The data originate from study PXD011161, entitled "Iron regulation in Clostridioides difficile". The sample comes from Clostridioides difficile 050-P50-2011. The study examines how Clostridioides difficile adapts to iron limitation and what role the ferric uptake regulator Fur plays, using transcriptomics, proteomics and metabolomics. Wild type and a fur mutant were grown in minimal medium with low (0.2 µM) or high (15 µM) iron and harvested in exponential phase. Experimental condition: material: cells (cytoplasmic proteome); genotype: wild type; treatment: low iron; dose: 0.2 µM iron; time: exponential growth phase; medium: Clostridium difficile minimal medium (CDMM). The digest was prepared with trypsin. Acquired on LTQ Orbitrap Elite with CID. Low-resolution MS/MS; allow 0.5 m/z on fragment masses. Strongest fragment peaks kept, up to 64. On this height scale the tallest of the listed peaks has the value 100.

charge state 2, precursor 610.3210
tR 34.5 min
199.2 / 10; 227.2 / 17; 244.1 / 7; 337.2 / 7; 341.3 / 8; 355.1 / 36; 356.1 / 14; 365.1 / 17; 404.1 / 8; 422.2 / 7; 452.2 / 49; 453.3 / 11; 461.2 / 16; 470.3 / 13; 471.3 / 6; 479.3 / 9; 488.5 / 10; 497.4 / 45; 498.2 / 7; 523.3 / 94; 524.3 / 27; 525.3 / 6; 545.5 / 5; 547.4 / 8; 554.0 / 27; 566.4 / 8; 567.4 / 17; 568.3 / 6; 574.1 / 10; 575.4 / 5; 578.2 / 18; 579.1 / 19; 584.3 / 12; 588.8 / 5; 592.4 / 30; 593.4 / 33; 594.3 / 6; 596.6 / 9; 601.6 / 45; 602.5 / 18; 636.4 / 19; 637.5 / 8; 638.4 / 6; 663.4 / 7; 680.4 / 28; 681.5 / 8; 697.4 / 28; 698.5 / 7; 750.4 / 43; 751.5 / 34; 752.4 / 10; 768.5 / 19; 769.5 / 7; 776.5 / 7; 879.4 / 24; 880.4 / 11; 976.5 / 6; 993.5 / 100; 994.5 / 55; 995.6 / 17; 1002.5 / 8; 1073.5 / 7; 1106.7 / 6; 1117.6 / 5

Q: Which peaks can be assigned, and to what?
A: 365.1 is y3, 452.2 is y4, 523.3 is y5, 636.4 is y6, 750.4 is y7, 879.4 is y8, 993.5 is y9, 497.4 is y9²⁺, 1106.7 is y10, 554.0 is y10²⁺, 227.2 is b2, 341.3 is b3, 470.3 is b4, 584.3 is b5, 697.4 is b6, 768.5 is b7, 1002.5 is b9, 1073.5 is b10, 976.5 is y9-NH3, 566.4 is b5-H2O, 567.4 is b5-NH3, 680.4 is b6-NH3, 199.2 is a2, 601.6 is precursor-H2O²⁺, 524.3 is y5 13C, 568.3 is b5-NH3 13C, 637.5 is y6 13C, 681.5 is b6-NH3 13C, 698.5 is b6 13C, 769.5 is b7 13C, 880.4 is y8 13C, 994.5 is y9 13C

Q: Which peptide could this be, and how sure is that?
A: ILNENIASM[+15.9949]AK
How sure: confident, 99%